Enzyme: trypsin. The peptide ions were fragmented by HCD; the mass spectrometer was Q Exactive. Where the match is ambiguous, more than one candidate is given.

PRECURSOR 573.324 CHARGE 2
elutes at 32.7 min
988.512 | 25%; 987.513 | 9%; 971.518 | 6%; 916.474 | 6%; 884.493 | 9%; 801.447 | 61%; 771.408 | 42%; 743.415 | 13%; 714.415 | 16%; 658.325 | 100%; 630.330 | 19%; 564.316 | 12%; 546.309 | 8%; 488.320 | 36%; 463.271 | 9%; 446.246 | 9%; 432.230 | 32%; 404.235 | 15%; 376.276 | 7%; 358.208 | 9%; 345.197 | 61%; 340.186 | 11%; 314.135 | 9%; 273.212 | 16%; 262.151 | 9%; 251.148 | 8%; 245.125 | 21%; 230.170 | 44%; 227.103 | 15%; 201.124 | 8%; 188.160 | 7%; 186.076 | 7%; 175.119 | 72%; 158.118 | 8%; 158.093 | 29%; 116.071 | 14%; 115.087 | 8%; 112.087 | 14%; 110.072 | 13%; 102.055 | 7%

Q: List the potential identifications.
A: [TMT6plex]-DSPEILSR (prob. 0.99)

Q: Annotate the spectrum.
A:
m/z 102.055: E immonium
m/z 112.087: R-NH3 immonium
m/z 158.093: y1-NH3
m/z 175.119: y1
m/z 201.124: int LS
m/z 227.103: int PE
m/z 230.170: whole tag
m/z 245.125: y2-NH3
m/z 262.151: y2
m/z 314.135: int SPE
m/z 340.186: int PEI
m/z 345.197: b1
m/z 358.208: y3-NH3
m/z 404.235: a2
m/z 432.230: b2
m/z 488.320: y4
m/z 564.316: precursor-H2O^2
m/z 630.330: a4
m/z 658.325: b4
m/z 714.415: y6
m/z 743.415: a5
m/z 771.408: b5
m/z 801.447: y7
m/z 884.493: b6
m/z 971.518: b7